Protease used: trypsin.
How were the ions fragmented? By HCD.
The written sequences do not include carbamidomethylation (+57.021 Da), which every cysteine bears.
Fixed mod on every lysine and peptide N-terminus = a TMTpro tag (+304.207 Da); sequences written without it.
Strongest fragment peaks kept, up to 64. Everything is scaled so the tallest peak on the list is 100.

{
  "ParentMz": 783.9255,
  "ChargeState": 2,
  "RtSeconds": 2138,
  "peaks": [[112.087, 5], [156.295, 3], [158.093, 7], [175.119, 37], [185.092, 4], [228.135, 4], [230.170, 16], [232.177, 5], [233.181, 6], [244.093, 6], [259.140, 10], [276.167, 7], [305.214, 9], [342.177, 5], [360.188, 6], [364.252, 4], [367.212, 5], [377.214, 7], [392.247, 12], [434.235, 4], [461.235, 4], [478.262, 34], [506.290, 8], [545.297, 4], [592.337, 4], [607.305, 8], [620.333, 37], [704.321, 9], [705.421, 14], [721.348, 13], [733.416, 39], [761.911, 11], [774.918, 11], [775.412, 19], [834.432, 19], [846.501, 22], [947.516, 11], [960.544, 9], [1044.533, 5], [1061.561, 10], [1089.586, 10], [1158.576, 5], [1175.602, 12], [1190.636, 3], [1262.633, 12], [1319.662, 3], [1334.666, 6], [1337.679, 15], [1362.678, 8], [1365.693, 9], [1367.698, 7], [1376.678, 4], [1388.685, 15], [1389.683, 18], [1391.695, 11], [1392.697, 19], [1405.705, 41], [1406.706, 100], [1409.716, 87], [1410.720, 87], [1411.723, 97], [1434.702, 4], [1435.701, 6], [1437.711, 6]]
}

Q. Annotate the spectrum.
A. b4 733.416 | y1 175.119 | b3 620.333 | y4 478.262 | b5 846.501 | precursor-NH3^2+ 775.412 | y7 834.432 | a4 705.421 | y6 721.348 | y10 1175.602 | b1 392.247 | precursor-H2O^2+ 774.918 | y8 947.516 | y2-NH3 259.140 | y9 1061.561 | b7 1089.586 | y6-NH3 704.321 | b6 960.544 | whole tag 305.214 | y5 607.305 | b2 506.290 | y1-NH3 158.093 | y2 276.167 | y3 377.214 | y3-NH3 360.188 | y9-NH3 1044.533 | imm. R-NH3 112.087 | internal NNI 342.177 | y10-NH3 1158.576 | a3 592.337 | a1 364.252 | y4-NH3 461.235 | b8 1190.636

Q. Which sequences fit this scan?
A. SNNIINETTTR (99%)

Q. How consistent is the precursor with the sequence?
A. The error is +2.0 ppm relative to the theoretical m/z of 783.9240.

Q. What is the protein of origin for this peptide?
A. Structural maintenance of chromosomes protein 4 (SMC4, Q9NTJ3, Homo sapiens), residues 435 to 445.